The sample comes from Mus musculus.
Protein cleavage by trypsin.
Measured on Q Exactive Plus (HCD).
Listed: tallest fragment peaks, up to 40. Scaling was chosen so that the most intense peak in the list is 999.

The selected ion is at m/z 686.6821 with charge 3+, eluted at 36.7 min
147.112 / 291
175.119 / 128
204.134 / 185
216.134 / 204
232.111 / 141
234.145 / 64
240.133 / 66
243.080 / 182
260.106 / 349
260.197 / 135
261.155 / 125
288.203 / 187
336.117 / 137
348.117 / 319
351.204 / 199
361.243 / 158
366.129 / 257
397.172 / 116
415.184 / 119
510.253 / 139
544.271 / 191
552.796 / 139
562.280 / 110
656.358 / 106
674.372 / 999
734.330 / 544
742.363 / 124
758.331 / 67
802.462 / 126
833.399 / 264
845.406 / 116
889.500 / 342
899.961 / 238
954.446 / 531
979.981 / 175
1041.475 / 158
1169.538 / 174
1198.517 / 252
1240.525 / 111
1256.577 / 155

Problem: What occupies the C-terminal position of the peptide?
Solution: K = lysine.

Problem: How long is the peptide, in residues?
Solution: The peptide is 19 residues long.

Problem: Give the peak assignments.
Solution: 147.112 is y1, 260.197 is y2, 361.243 is y3, 674.372 is y6, 802.462 is y7, 889.500 is y8, 552.796 is y10 2+, 899.961 is y17 2+, 979.981 is y18 2+, 260.106 is b2, 544.271 is b5, 742.363 is b7, 954.446 is b9, 1041.475 is b10, 1169.538 is b11, 1256.577 is b12, 656.358 is y6-H2O, 232.111 is a2, 216.134 is internal SK, 415.184 is internal PSET

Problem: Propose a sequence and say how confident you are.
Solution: VC[+57.0215]AGRPTPDSQSKPSETLK
Estimated confidence: 0.99
Not ruled out: -

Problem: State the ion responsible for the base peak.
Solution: The m/z 674.372 peak is y6, meaning the last 6 residues (PSETLK), charge 1+.

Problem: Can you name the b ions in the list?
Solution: b2, b5, b7, b9, b10, b11 and b12.

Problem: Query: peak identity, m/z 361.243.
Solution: You are looking at y3 at m/z 361.243, which corresponds to the last 3 residues (TLK), charge 1+.